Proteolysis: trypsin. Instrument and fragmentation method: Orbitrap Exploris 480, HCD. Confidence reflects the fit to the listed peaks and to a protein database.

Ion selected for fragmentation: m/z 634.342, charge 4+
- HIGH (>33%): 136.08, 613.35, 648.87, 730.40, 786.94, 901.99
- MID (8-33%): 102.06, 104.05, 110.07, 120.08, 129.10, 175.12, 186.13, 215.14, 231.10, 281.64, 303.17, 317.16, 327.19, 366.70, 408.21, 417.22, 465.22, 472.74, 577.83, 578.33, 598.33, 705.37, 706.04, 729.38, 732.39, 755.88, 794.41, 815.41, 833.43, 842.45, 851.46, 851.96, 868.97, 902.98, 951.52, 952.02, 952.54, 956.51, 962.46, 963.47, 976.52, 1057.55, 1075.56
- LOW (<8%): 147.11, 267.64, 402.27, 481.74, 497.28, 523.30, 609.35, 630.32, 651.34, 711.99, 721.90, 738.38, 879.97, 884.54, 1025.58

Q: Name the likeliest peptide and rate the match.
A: AAHANPAVTELYAAFLERPLSHR
Estimated confidence: high
Close rivals: none close

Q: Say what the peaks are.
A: {"175.12": "y1", "609.35": "y5", "577.83": "y9^2", "613.35": "y10^2", "648.87": "y11^2", "730.40": "y12^2", "786.94": "y13^2", "851.46": "y14^2", "901.99": "y15^2", "951.52": "y16^2", "465.22": "b5", "281.64": "b6^2", "317.16": "b7^2", "732.39": "b8", "366.70": "b8^2", "833.43": "b9", "417.22": "b9^2", "481.74": "b10^2", "1075.56": "b11", "842.45": "y14-18^2", "815.41": "b9-18", "408.21": "b9-18^2", "472.74": "b10-18^2", "1057.55": "b11-18", "755.88": "b15-17^2", "231.10": "internal TE", "102.06": "imm E", "110.07": "imm H", "120.08": "imm F", "136.08": "imm Y", "851.96": "y14^2 iso1", "952.02": "y16^2 iso1"}